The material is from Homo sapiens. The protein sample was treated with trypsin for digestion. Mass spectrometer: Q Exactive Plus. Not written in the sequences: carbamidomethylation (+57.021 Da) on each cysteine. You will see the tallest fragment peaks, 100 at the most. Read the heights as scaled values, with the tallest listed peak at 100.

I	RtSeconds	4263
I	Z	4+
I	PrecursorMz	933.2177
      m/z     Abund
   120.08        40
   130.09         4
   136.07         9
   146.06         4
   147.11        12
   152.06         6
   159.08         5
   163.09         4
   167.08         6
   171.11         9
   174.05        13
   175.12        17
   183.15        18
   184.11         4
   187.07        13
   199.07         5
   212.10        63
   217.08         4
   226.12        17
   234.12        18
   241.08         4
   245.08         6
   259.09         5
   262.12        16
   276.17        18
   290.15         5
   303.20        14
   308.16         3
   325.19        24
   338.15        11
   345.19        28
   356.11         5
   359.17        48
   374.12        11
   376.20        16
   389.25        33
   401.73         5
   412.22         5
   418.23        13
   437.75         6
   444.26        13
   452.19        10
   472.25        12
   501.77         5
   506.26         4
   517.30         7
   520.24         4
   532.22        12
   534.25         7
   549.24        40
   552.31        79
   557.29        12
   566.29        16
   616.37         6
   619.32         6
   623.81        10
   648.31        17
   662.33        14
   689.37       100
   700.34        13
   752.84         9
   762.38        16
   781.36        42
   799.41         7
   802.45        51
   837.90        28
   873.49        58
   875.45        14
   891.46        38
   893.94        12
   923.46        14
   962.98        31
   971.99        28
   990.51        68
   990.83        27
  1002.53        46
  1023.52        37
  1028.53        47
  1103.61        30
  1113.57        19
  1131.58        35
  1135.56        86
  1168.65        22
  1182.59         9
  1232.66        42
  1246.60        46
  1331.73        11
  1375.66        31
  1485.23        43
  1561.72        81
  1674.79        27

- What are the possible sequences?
  IPNFW(kyn)VTTFVNHPQVSALLGEEDEEALHYLTR, 90%

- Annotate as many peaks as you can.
  120.08	Imm-F
159.08	int(SA)
171.11	int(LG)
175.12	y1
183.15	a2
184.11	int(PN-CO)
187.07	int(GE)
212.10	int(PN)
217.08	int(ED-CO)
226.12	int(PQ)
241.08	int(EE-H2O)
245.08	int(ED)
259.09	int(EE)
276.17	y2
290.15	int(W(kyn)V)
308.16	b3-NH3
325.19	b3
338.15	int(FW(kyn))
345.19	y5^2
356.11	int(EED-H2O)
359.17	int(PNF)
374.12	int(EED)
389.25	y3
401.73	y6^2
412.22	int(PQVS)
444.26	a4
452.19	int(NFW(kyn))
472.25	b4
501.77	y8^2
549.24	int(PNFW(kyn))
552.31	y4
557.29	y9-H2O^2
566.29	y9^2
623.81	y10^2
648.31	int(PNFW(kyn)V)
662.33	b5
689.37	y5
752.84	y12^2
781.36	y13^2
802.45	y6
837.90	y14^2
873.49	y7
962.98	b17-H2O^2
971.99	b17^2
1002.53	y8
1023.52	y27^3
1028.53	b18^2
1113.57	b20^2
1131.58	y9
1135.56	y20^2
1246.60	y10
1375.66	y11
1485.23	y26^2
1561.72	y13
1674.79	y14

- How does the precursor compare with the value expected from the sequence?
  Calculated m/z 933.2191 implies an error of -1.5 ppm.

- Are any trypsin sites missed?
  No site was missed.

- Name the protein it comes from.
  Protein SET (SET, Q01105), residues 91 to 122.